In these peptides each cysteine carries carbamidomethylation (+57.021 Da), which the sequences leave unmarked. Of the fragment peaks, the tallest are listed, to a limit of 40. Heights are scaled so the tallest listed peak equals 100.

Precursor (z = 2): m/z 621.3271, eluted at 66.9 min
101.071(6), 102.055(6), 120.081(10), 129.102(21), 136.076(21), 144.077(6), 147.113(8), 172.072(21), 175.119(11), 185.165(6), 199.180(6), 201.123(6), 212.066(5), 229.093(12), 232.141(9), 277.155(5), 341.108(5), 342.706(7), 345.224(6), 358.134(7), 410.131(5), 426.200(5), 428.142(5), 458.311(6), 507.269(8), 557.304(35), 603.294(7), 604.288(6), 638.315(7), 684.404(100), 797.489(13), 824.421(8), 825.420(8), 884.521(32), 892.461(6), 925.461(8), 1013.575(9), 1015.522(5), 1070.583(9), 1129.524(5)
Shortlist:
1. NGGESLPEIIGR | almost certain, 99%
Formula: C52H88N16O19
Theoretical neutral mass: 1240.6412 Da
Precursor mass error: -1.2 ppm
Explained intensity: 56%
Bonds covered: 9 of 11
Precursor neutral mass: 1240.640 Da
Fragment matches: 684.404 = y6, 884.521 = y8, 172.072 = b2, 797.489 = y7, 229.093 = b3, 175.119 = y1, 232.141 = y2, 1070.583 = y10, 342.706 = y6^2, 358.134 = b4, 458.311 = y4, 201.123 = internal-SL, 102.055 = immonium E, 345.224 = y3, 144.077 = a2, 341.108 = b4-NH3, 212.066 = b3-NH3, 428.142 = b5-NH3

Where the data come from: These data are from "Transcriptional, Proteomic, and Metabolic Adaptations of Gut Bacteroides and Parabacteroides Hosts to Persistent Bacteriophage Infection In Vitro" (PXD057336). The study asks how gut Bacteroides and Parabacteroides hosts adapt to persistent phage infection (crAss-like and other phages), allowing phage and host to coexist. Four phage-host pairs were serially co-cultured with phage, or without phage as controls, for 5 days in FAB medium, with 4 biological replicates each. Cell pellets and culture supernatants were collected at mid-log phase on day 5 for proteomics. Proteins were proteolysed with trypsin. Setup: Orbitrap Exploris 480, HCD.